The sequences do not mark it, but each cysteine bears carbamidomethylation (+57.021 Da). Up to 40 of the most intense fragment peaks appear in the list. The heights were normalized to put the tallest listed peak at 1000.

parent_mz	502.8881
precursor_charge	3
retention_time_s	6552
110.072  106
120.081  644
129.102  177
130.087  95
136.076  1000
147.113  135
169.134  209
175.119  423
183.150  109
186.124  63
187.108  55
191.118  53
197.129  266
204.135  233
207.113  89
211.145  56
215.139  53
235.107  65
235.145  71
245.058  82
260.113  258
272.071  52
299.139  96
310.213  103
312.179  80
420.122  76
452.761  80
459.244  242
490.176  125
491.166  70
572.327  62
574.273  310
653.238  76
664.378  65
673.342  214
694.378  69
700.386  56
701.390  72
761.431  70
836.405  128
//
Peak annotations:
175.119  y1+ +R
312.179  y2+ +H
459.244  y3+ +F
574.273  y4+ +D
673.342  y5+ +V
836.405  y6+ +Y
272.071  b2-H2O+
420.122  b3-NH3+
490.176  b4-H2O+
653.238  b5-H2O+
207.113  int. AY-CO
235.107  int. AY
110.072  immonium H
120.081  immonium F
136.076  immonium Y
Interpretation: Q[+0.9840]CFAYYVDFHR
Estimated confidence: 0.85
Error: +1.8 ppm
Explained intensity: 58%
Backbone bonds with an ion: 6 of 10
Protein match: Cytochrome oxidase c subunit VIb (cox-6b, Q9BL34)
Position in protein: 65-75
Protein's organism: Caenorhabditis elegans
Measured neutral mass: 1505.642 Da

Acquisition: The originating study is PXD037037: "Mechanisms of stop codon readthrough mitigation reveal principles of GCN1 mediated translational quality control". Species listed for the study: Caenorhabditis elegans and Homo sapiens. Cleaved with trypsin. The peptide ions were fragmented by HCD; the mass spectrometer was Q Exactive HF.